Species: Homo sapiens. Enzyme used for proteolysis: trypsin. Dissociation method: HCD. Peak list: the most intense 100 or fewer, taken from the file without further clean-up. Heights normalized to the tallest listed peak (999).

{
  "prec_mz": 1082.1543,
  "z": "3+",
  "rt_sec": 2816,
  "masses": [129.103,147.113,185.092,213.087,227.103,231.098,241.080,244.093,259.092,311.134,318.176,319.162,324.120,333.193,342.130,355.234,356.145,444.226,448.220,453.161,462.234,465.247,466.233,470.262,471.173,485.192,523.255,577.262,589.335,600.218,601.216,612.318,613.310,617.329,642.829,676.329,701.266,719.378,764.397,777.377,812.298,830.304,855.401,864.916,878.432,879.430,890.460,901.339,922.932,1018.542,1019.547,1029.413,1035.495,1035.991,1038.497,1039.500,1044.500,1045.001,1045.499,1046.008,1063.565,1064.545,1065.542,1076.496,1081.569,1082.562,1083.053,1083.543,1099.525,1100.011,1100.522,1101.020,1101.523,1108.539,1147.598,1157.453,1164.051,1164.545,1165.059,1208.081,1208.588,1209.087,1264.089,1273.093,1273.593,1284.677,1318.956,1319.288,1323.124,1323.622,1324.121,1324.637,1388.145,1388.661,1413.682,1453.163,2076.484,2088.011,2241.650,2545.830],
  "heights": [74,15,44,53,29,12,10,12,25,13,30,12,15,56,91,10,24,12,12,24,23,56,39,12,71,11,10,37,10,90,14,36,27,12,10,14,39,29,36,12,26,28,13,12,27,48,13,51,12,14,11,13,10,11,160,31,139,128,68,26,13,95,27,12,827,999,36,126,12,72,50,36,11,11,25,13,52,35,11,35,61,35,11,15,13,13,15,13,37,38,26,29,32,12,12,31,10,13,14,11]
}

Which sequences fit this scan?
DPEEETEAQQPFDDSLEHEKLTVDEWK
Probability: 0.99

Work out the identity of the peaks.
129.103 = y1-18; 147.113 = y1; 185.092 = a2; 213.087 = b2; 227.103 = PE internal; 231.098 = ET internal; 241.080 = EE-18 internal; 259.092 = EE internal; 324.120 = b3-18; 333.193 = y2; 342.130 = b3; 356.145 = PEE internal; 444.226 = y3-18; 453.161 = b4-18; 462.234 = y3; 471.173 = b4; 577.262 = y4; 600.218 = b5; 601.216 = b5 isotope; 642.829 = y10^2+; 676.329 = y5; 701.266 = b6; 777.377 = y6; 812.298 = b7-18; 830.304 = b7; 864.916 = y14^2+; 890.460 = y7; 901.339 = b8; 1018.542 = y8; 1019.547 = y8 isotope; 1029.413 = b9; 1035.495 = y17-18^2+; 1035.991 = y17-18^2+ isotope; 1044.500 = y17^2+; 1045.001 = y17^2+ isotope; 1045.499 = y17^2+ 2nd isotope; 1046.008 = y17^2+ 3rd isotope; 1076.496 = precursor-17^3+; 1099.525 = y18-18^2+; 1100.011 = y18-17^2+; 1100.522 = y18-17^2+ isotope; 1101.020 = y18-17^2+ 2nd isotope; 1101.523 = y18-17^2+ 3rd isotope; 1108.539 = y18^2+; 1147.598 = y9; 1157.453 = b10; 1164.051 = y19-17^2+; 1164.545 = y19-17^2+ isotope; 1208.081 = y20^2+; 1208.588 = y20^2+ isotope; 1209.087 = y20^2+ 2nd isotope; 1264.089 = y21-17^2+; 1284.677 = y10; 1323.124 = y22^2+; 1323.622 = y22^2+ isotope; 1324.121 = y22^2+ 2nd isotope; 1413.682 = y11; 2088.011 = y17

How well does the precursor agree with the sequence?
Compared with the calculated m/z (1082.1529), the error amounts to +1.3 ppm.

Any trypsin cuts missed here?
missed=1; after K20.

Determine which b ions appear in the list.
b2, b3, b4, b5, b6, b7, b8, b9 and b10.